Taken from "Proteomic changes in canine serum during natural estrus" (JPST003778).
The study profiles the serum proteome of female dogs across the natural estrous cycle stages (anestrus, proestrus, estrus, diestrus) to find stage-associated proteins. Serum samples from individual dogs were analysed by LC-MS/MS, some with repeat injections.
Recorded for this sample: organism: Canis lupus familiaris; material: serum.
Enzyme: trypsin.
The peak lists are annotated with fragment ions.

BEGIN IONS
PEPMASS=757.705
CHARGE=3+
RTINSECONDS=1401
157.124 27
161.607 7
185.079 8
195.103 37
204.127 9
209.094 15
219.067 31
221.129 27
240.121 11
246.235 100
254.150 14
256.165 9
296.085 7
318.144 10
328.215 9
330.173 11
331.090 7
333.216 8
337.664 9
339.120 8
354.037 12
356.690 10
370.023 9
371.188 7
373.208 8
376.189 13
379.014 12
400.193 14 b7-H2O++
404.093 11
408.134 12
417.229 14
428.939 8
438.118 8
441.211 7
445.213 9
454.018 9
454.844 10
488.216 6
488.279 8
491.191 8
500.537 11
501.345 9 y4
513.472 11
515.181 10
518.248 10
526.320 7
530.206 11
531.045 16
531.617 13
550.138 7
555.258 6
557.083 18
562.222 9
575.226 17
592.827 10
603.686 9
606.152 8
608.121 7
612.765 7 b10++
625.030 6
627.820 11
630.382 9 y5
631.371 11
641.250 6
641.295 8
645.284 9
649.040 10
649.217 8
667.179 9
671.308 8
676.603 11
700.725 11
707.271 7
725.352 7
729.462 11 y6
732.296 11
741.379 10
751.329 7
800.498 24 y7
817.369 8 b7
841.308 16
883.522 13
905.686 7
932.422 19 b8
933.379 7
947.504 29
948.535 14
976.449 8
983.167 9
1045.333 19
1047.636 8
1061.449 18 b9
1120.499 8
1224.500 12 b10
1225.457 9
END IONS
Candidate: KEPAEDFDEYVM(ox)AVEQIIK isolated at M+1
Chance of being right: 85%
Theoretical neutral mass: 2269.0824 Da; Explained intensity: 12%; Bonds covered: 8 of 18; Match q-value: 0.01; Residues the ladder does not order: K1-F7, V11-M12, Q16-K19